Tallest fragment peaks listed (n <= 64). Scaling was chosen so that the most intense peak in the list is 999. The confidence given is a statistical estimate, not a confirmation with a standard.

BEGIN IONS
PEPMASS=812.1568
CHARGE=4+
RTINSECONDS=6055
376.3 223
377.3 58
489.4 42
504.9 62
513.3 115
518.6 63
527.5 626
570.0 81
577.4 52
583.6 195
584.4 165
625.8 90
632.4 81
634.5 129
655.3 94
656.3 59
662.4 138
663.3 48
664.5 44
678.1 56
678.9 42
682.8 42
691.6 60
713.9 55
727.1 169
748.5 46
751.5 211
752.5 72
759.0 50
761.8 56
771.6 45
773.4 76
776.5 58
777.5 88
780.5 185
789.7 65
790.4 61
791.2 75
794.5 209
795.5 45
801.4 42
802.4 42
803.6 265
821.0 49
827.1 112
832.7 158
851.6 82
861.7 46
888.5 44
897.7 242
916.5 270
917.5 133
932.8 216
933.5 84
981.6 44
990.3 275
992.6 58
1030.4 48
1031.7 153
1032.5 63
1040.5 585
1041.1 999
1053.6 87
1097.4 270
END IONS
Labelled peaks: y1+ 376.3; y4+ 577.4; y6+ 751.5; y11++ 632.4; y14+++ 570.0; y15++ 897.7; y17++ 990.3; y18++ 1040.5; y19++ 1097.4; y20+++ 777.5; b3+ 655.3; b4+ 802.4; b5+ 916.5; b6+ 1053.6; b6++ 527.5; b8++ 634.5; b10++ 727.1; b19+++ 832.7; y18-H2O++ 1031.7; y1+ iso1 377.3; y6+ iso1 752.5; b5+ iso1 917.5
First choice: [TMT6plex]-VYYFNHITNASQWERPSGN[Deamidated]SSSGGK[TMT6plex]
Match probability: 70%
Close rivals: [TMT6plex]-VYYFNHITNASQ[Deamidated]WERPSGNSSSGGK[TMT6plex] 10%; [TMT6plex]-VYYFNHITN[Deamidated]ASQWERPSGNSSSGGK[TMT6plex] 10%
The peaks do not settle the modification site.
Protein match: Peptidyl-prolyl cis-trans isomerase NIMA-interacting 1 (PIN1, Q13526); Taxon: Homo sapiens

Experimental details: The sample was obtained from Homo sapiens. The protein sample was treated with trypsin for digestion. Spectra from Orbitrap Fusion Lumos, fragmentation method CID. Fragments were measured at unit resolution, so match them within 0.5 m/z.